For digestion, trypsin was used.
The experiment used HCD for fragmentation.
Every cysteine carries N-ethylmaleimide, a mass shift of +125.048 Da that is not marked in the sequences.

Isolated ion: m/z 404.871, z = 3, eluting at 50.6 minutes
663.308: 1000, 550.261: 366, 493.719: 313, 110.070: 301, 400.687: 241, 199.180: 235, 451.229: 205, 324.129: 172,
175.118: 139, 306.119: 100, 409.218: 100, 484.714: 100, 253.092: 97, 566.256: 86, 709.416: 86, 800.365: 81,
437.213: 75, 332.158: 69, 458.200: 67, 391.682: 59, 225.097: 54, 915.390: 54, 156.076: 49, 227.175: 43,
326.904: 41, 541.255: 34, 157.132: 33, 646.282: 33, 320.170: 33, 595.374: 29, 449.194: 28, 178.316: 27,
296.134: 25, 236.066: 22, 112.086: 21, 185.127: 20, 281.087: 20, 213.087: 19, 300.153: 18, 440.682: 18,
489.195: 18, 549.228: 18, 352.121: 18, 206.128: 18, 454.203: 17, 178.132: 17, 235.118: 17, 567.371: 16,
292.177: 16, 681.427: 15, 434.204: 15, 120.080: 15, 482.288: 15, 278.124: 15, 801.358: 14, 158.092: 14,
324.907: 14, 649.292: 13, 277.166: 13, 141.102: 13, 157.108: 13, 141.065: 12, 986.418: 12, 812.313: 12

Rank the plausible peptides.
ILADHPDFER
Probability: 99%
Next best: -

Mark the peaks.
ion	m/z
y5	663.308
y9²⁺	550.261
y8²⁺	493.719
H immonium	110.070
y6²⁺	400.687
a2	199.180
y3	451.229
ADH internal	324.129
y1	175.118
y8-H2O²⁺	484.714
DH internal	253.092
y4	566.256
y6	800.365
LADH internal	437.213
y5²⁺	332.158
y7²⁺	458.200
y6-H2O²⁺	391.682
DH-CO internal	225.097
y7	915.390
b2	227.175
y9-H2O²⁺	541.255
LA-CO internal	157.132
y5-NH3	646.282
y7-H2O²⁺	449.194
R-NH3 immonium	112.086
LA internal	185.127
PD internal	213.087
LAD internal	300.153
PDFE internal	489.195
y4-NH3	549.228
HP internal	235.118
y3-NH3	434.204
F immonium	120.080
y1-NH3	158.092
y1-H2O	157.108

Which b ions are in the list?
b2.

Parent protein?
Large ribosomal subunit protein uL10 (FGENESH: predicted gene_2.252, A0A0K3C9A2, Rhodotorula toruloides), residues 66 to 75 (not unique: other genes encoding it, 3).